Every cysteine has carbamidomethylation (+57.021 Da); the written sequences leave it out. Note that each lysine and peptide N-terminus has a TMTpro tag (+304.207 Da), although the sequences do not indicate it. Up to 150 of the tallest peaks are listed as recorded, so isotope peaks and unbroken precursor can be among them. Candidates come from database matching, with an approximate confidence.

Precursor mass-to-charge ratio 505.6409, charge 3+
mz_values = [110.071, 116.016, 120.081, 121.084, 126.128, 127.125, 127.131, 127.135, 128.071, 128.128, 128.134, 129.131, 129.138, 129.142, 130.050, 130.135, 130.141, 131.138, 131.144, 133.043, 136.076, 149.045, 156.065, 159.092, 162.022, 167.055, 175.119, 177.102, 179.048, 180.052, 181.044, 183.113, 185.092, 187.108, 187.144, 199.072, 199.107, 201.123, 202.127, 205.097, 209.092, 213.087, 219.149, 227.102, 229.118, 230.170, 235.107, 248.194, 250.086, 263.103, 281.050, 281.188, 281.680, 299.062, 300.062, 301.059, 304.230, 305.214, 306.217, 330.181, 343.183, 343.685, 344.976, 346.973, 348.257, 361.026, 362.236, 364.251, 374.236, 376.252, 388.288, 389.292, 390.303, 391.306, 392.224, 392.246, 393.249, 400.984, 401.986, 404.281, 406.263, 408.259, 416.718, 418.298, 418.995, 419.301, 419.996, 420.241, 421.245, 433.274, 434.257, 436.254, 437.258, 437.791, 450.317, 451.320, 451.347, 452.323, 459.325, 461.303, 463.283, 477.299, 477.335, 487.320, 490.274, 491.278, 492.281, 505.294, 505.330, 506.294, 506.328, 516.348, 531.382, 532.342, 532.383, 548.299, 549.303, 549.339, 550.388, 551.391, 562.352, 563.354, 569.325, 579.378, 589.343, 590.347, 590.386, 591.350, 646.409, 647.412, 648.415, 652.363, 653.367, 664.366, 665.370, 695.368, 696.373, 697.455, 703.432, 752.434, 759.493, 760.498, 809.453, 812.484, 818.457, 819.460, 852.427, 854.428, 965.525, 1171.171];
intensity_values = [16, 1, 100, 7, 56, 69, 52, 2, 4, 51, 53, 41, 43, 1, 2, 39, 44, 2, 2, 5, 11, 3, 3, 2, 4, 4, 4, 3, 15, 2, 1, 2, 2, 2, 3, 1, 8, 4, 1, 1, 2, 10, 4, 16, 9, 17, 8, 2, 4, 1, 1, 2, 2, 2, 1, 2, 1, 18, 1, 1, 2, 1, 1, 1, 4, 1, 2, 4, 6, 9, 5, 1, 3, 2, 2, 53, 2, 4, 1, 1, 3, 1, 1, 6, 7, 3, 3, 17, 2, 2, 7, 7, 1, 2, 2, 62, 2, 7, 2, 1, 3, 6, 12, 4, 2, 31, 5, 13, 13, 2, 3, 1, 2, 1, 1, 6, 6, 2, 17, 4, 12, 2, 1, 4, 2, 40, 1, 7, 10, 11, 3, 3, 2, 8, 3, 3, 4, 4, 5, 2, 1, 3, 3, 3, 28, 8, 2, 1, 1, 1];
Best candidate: DAVLDFVK - near certain
PTMs: only the fixed ones; Calculated monoisotopic mass: 1513.9001 Da; Bond coverage: 7 of 7; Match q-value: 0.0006; Residues the ladder does not order: none
Ion assignments: 451.320: y1 | 550.388: y2 | 697.455: y3 | 812.484: y4 | 463.283: y5++ | 420.241: b1 | 491.278: b2 | 590.347: b3 | 703.432: b4 | 818.457: b5 | 965.525: b6 | 392.246: a1 | 562.352: a3 | 201.123: internal-LD-CO | 229.118: internal-LD | 235.107: internal-DF-CO | 263.103: internal-DF | 120.081: imm. F | 305.214: intact tag | 126.128: reporter | 127.125: reporter | 127.131: reporter | 127.135: reporter | 128.128: reporter | 128.134: reporter | 129.131: reporter | 129.138: reporter | 129.142: reporter | 130.135: reporter | 130.141: reporter | 131.138: reporter | 131.144: reporter | 121.084: imm. F iso1 | 202.127: internal-LD-CO iso1 | 306.217: intact tag iso1 | 393.249: a1 iso1 | 421.245: b1 iso1 | 452.323: y1 iso1 | 492.281: b2 iso1 | 551.391: y2 iso1 | 563.354: a3 iso1 | 591.350: b3 iso1 | 819.460: b5 iso1

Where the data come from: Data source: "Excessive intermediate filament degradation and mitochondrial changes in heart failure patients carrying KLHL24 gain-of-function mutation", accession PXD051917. Taxonomy: Homo sapiens. The proteins underwent trypsin digestion. Note that the data were acquired on Orbitrap Exploris 480 with HCD fragmentation.